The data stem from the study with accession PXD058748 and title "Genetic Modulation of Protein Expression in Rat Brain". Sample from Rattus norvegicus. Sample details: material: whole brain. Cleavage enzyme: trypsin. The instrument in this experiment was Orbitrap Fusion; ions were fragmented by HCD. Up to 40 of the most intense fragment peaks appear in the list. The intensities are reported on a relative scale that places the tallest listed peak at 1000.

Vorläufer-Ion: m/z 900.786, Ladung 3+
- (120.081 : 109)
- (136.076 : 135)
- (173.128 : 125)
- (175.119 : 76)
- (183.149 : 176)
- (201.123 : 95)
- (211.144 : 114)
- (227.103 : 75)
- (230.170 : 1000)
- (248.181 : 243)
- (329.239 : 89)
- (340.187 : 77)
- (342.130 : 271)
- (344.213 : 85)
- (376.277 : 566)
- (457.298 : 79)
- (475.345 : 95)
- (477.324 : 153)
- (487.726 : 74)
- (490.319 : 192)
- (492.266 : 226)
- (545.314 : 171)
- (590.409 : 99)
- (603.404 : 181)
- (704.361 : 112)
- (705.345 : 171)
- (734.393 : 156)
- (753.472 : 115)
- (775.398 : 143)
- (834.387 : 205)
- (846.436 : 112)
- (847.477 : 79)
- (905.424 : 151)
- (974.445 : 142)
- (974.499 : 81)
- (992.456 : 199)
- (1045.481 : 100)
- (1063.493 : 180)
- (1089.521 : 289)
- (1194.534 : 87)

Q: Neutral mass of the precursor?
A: Taking the proton mass 1.00728 off the m/z and then multiplying by 3 gives 2699.336 Da.

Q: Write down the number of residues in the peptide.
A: The peptide is 19 residues long.

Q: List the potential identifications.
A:
1) [+229.1629]-VSEC[+57.0215]EASAMLPLEC[+57.0215]QYLNK[+229.1629] (99%)

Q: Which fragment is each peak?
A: 376.28 = y1, 490.32 = y2, 603.40 = y3, 329.24 = b1, 545.31 = b3, 705.35 = b4, 834.39 = b5, 905.42 = b6, 992.46 = b7, 1063.49 = b8, 1194.53 = b9, 846.44 = y12-NH3^2+, 974.45 = b7-H2O, 1045.48 = b8-H2O, 340.19 = PLE internal, 136.08 = Imm-Y, 230.17 = intact tag
Likely interfering peptide: [+229.1629]-NISC[+57.0215]AAQDPEDLSTFAYITK[+229.1629] [z=3] - 457.30 = b2, 477.32 = y2, 590.41 = y3, 704.36 = b4, 753.47 = y4, 775.40 = b5, 974.50 = b7, 1089.52 = b8